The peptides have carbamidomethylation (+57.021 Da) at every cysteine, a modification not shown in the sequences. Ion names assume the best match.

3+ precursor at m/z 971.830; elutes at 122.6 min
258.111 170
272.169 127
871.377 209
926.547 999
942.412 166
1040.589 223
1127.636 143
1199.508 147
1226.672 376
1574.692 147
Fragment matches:
m/z 272.169: y_2
m/z 926.547: y_8
m/z 1040.589: y_9
m/z 1127.636: y_10
m/z 1226.672: y_11
m/z 871.377: b_8
m/z 942.412: b_9
m/z 1199.508: b_12
m/z 1574.692: b_15
Ranking: {"HGSMFDPVAGEAFDLIVSNPPFVITPR": "high"}
PTMs: none | Calculated mass: 2912.4531 Da | Share of listed intensity explained: 94% | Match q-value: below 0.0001 | Neutral mass: 2912.468 Da | Order not fixed by the main ion series: H1-V8, G10-A12, F13-L15, P20-T25, P26-R27

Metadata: The analysed material came from Microbacterium sp. Enzymatic digestion was performed using trypsin. Which instrument? Q Exactive HF.